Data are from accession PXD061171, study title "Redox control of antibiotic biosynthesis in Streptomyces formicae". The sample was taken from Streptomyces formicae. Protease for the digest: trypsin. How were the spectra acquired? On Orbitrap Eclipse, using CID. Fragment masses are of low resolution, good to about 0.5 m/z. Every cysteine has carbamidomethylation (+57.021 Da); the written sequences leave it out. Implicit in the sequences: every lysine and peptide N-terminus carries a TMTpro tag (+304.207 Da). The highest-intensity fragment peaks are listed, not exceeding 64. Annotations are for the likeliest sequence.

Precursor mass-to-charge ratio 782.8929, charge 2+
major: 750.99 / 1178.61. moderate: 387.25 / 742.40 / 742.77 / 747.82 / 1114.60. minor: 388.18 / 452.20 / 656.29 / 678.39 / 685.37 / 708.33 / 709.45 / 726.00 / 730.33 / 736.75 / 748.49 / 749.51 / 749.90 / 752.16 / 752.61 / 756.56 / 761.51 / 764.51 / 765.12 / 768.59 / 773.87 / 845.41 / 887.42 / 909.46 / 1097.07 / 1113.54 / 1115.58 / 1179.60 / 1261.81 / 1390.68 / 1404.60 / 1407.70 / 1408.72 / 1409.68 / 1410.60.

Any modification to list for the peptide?
Yes. Modification(s): oxidation on M1.

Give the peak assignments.
387.25 = y3, 656.29 = y6, 909.46 = b5, 1178.61 = b8, 1390.68 = b10, 773.87 = p-H2O 2+, 388.18 = y3 13C, 1179.60 = b8 13C

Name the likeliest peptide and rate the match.
M(+15.99)LLACPGDPDR - 99%